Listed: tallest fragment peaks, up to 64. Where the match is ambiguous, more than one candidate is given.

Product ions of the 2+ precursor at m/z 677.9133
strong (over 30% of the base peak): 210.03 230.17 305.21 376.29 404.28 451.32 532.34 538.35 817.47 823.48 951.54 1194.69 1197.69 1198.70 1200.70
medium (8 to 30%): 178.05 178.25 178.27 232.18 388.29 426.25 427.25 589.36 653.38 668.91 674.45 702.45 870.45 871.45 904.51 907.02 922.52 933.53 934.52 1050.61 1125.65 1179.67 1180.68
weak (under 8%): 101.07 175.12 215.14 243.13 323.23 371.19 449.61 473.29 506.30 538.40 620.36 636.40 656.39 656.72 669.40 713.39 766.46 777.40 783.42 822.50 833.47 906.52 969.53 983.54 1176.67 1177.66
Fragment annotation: immonium Q at 101.07, whole tag at 305.21, a(1) at 376.29, b(1) at 404.28, y(1) at 451.32, b(2) at 532.34, y(2) at 538.35, b(3) at 589.36, y(3) at 653.38, parent-H2O++ at 668.91, parent-NH3++ at 669.40, a(4) at 674.45, b(4) at 702.45, y(4) at 766.46, b(5) at 817.47, y(5) at 823.48, b(6) at 904.51, y(6)-H2O at 933.53, y(6)-NH3 at 934.52, y(6) at 951.54
ID: (+304.21)-VQGLN(+0.98)SK(+304.21), probability 0.99
Chemical formula: C47[13C]14H105N11[15N]4O18
Error: +0.5 ppm
Explained intensity: 43%
Backbone bonds with an ion: 6 of 6
Protein: Filamin-C (Flnc, Q8VHX6)
Protein positions: 972-978
Neutral mass: 1353.812 Da
Order not shown by the fragments: none

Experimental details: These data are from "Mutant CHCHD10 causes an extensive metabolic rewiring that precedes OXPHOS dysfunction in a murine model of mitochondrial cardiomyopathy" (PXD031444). The material is from Mus musculus. The sample: material: heart. Protease for the digest: trypsin. Instrument = Orbitrap Fusion Lumos; fragmentation = HCD.